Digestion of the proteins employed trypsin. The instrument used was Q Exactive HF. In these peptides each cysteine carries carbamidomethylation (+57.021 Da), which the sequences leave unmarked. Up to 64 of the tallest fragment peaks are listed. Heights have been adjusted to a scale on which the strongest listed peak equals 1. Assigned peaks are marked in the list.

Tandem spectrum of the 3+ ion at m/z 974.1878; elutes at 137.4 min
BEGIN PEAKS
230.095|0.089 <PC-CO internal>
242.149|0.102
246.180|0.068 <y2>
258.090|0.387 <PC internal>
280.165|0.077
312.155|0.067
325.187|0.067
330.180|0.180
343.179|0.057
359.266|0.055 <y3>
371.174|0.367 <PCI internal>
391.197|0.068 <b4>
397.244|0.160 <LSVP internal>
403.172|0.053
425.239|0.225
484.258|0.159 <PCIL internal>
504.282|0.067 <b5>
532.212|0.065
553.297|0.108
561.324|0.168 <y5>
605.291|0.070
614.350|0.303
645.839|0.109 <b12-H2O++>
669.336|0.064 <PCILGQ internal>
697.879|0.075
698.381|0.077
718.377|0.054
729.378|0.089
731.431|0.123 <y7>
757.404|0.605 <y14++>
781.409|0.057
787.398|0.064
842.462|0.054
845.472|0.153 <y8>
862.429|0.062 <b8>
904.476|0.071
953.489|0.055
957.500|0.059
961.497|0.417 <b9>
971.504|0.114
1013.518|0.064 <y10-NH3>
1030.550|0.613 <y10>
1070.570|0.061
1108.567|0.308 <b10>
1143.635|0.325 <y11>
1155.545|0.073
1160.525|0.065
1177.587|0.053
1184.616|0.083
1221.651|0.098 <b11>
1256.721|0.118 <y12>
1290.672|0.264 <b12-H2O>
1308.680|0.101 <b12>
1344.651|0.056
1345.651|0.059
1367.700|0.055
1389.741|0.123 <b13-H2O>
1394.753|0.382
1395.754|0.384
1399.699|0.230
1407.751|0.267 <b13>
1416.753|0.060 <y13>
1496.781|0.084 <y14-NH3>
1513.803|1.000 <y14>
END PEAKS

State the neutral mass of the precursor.
2919.542 Da; that is (m/z − 1.00728) times 3.

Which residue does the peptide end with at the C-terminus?
The residue is lysine (K).

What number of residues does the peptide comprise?
Peptide length = 27 residues.

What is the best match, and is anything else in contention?
GLYGIKDDVFLSVPCILGQNGISDLVK
How sure: 99%